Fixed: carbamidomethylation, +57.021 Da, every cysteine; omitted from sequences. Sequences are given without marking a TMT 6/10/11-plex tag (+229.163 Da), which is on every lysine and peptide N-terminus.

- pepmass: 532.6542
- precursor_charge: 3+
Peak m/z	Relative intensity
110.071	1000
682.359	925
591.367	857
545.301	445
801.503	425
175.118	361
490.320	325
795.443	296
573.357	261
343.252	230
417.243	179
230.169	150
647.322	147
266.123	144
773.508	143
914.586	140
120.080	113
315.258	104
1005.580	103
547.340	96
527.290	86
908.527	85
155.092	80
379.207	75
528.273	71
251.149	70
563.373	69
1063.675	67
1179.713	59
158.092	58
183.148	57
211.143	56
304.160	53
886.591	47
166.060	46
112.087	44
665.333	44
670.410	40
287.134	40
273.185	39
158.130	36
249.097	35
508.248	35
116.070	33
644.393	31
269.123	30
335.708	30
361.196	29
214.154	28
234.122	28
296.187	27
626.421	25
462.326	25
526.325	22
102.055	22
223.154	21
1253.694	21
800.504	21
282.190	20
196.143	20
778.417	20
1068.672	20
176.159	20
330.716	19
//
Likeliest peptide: IFTPLLHQIER
Chance of being right: 0.99
Modified residues: only the fixed ones
Matched intensity: 89%
Bonds covered: 10 of 10
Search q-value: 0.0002
Measured neutral mass: 1594.941 Da
Order taken from the database: none
Fragment matches:
ion	m/z
Imm-E	102.055
Imm-H	110.071
Imm-R-NH3	112.087
Imm-F	120.080
y1-NH3	158.092
y1	175.118
int. PL-CO	183.148
int. PL	211.143
int. LH-CO	223.154
intact tag	230.169
int. LH	251.149
int. HQ	266.123
y2-NH3	287.134
y2	304.160
a1	315.258
b1	343.252
int. LHQ	379.207
y3	417.243
a2	462.326
b2	490.320
int. HQIE	508.248
b7^2	526.325
y4-H2O	527.290
y4-NH3	528.273
y4	545.301
a3	563.373
b3-H2O	573.357
b3	591.367
y5-NH3	665.333
b4-H2O	670.410
y5	682.359
a5	773.508
y6-NH3	778.417
y6	795.443
b5	801.503
a6	886.591
y7	908.527
b6	914.586
y8	1005.580
b8	1179.713
y10	1253.694

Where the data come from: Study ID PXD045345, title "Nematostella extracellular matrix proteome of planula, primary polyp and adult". Sample: Nematostella vectensis. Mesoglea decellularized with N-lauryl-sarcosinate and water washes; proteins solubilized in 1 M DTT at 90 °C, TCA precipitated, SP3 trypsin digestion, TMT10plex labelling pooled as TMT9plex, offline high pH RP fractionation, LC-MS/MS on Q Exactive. Protease for the digest: trypsin. Data acquired on Q Exactive.